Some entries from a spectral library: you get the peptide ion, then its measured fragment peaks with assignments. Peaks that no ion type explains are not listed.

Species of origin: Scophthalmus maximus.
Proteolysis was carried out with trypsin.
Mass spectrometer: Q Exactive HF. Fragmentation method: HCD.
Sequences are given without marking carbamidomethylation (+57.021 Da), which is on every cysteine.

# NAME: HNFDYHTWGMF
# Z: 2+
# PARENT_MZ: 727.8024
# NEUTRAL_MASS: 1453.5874
mz;rel_int (%);annotation
110.07;100.0;H immonium
120.08;28.0;F immonium
136.08;17.5;Y immonium
159.09;12.6;W immonium
252.11;22.5;b2
345.16;7.2;TWG internal
407.67;9.5;b6++
449.19;8.0;b7-H2O++
458.19;19.7;b7++
514.20;12.9;b4
570.74;18.9;b9-H2O++
579.74;23.7;b9++
677.27;10.9;b5
778.33;8.1;y6
814.33;10.9;b6
Probability correct: 0.99

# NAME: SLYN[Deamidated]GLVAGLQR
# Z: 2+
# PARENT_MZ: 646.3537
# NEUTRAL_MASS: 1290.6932
mz;rel_int (%);annotation
136.08;84.0;Y immonium
173.13;64.2;a2
175.12;6.4;y1
201.12;32.4;b2
279.10;3.1;YN[Deamidated] internal
286.14;7.5;N[Deamidated]GL internal
303.18;3.3;y2
336.12;6.0;YN[Deamidated]G internal
364.19;4.5;b3
385.21;5.5;N[Deamidated]GLV internal
416.26;1.7;y3
449.20;4.4;LYN[Deamidated]G internal
473.28;17.4;y4
518.22;1.6;b5-H2O
527.29;1.7;y5-NH3
544.32;50.0;y5
546.30;25.7;y10++
631.31;1.9;b6-H2O
643.39;48.0;y6
756.47;16.5;y7
813.49;22.5;y8
911.49;3.3;y9-NH3
928.52;100.0;y9
1091.59;44.9;y10
Probability correct: 0.99

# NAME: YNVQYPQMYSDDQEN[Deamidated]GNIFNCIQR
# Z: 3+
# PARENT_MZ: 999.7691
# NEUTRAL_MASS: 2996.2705
mz;rel_int (%);annotation
120.08;6.5;F immonium
136.08;44.9;Y immonium
175.12;35.9;y1
226.12;23.2;PQ internal
228.13;15.1;VQ internal
278.11;58.6;b2
303.18;32.5;y2
342.18;9.6;NVQ internal
357.16;11.5;PQM internal
377.18;20.9;b3
416.26;13.7;y3
505.24;33.9;b4
520.22;14.0;YPQM internal
576.29;26.5;y4
640.31;15.1;a5
651.28;29.7;b5-NH3
668.30;43.1;b5
690.33;60.0;y5
722.28;11.0;PQMYSD internal
837.41;100.0;y6
893.41;8.3;b7
950.49;25.1;y7
1007.43;11.1;b8-NH3
1024.46;14.0;b8
1064.53;20.8;y8
1121.55;25.8;y9
1156.98;10.8;y19-NH3++
1165.50;24.5;y19++
1187.53;6.7;b9
1188.54;7.0;b9 isotope
1219.56;9.5;y10-NH3
1236.58;53.7;y10
1247.04;8.0;y20++
1348.59;8.2;y11-NH3
1365.62;22.6;y11
1810.79;8.7;y15
Probability correct: 0.99